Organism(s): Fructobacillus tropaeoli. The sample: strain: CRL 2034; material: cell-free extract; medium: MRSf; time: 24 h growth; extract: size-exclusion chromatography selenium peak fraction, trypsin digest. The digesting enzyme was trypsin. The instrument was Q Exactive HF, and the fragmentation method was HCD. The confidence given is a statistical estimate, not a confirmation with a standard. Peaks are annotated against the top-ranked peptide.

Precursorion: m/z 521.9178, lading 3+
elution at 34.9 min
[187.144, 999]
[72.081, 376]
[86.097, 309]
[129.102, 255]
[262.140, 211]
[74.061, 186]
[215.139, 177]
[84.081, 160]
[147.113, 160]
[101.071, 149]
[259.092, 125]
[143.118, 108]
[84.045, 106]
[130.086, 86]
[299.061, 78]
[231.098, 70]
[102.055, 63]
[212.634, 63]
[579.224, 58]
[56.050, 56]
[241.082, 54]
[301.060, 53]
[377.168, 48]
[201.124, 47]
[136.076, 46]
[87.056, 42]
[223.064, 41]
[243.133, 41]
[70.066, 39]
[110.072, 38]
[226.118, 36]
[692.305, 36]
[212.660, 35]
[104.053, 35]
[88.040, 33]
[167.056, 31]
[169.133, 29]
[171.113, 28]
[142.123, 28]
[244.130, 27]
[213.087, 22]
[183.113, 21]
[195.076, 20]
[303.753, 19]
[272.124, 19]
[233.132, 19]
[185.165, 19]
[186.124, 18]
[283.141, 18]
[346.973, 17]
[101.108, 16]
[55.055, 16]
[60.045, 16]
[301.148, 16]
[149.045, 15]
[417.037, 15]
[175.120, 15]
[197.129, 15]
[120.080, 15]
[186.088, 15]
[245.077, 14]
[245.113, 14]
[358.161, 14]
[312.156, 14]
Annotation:
y1 +K 147.113
y1++ 74.061
y2 +D 262.140
y3 +D 377.168
y5 +SD 579.224
y6 +L 692.305
b2 +TL 215.139
y1-H2O 129.102
y1-NH3 130.086
y2-H2O 244.130
y2-NH3 245.113
b2-H2O 197.129
a2 187.144
int. LS-H2O 183.113
int. LS 201.124
int. EE-CO 231.098
int. EE-H2O 241.082
int. LE 243.133
int. EE 259.092
int. VGD 272.124
int. EEV 358.161
imm S 60.045
imm V 72.081
imm E-H2O 84.045
imm K-NH3 84.081
imm L/I 86.097
imm D 88.040
imm K 101.108
imm E 102.055
Interpretation: TLEEVGDKLSDDDK (fairly confident)
PTMs: none | Intensity explained: 75% | Backbone bonds with an ion: 6 of 13 | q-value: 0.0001 | Protein: Chaperone protein DnaK (dnaK, A0ABN9YJH5) | Position in protein: 520-533 | Order not fixed by the main ion series: T1-L2, E3-K8, S10-D11